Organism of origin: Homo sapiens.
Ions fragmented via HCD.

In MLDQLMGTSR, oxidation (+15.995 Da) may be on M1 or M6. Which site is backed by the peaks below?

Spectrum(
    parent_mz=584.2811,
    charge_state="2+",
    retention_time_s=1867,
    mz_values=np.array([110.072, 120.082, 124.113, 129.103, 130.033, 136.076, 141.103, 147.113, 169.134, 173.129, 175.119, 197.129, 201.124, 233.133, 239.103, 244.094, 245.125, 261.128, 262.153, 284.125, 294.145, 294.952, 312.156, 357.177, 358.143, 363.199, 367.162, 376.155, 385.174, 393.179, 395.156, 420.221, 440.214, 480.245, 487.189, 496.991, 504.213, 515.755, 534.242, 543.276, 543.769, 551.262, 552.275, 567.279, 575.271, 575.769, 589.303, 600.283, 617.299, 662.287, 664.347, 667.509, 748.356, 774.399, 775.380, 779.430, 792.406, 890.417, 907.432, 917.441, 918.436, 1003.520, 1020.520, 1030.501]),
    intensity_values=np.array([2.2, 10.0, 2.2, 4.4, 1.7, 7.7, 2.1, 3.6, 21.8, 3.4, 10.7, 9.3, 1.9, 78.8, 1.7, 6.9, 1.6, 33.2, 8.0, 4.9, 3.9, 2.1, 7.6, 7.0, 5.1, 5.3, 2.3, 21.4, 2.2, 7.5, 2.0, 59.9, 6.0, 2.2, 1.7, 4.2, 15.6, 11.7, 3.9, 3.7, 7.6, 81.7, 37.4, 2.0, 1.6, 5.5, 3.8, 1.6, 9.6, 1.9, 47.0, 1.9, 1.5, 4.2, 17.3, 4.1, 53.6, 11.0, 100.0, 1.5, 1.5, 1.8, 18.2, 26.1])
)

The observation of y5 at 551.262, y7 at 792.406 and y8 at 907.432 is consistent with M1 and inconsistent with M6. Assigned site M1: M(ox)LDQLMGTSR.

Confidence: 99%
Annotated peaks: y1 +R (175.119), y2 +S (262.153), y3 +T (363.199), y4 +G (420.221), y5 +M (551.262), y6 +L (664.347), y7 +Q (792.406), y8 +D (907.432), y9 +L (1020.520), b2 +M(ox)L (261.128), b3 +D (376.155), b4 +Q (504.213), b5 +L (617.299), y2-NH3 (245.125), y7-H2O (774.399), y7-NH3 (775.380), b2-CH4SO (197.129), b3-CH4SO (312.156), b3-H2O (358.143), b4-CH4SO (440.214), b4-NH3 (487.189), a2 (233.133), a5 (589.303), p-H2O^2 (575.271), p-NH3^2 (575.769), internal-DQ (244.094), internal-LDQ (357.177)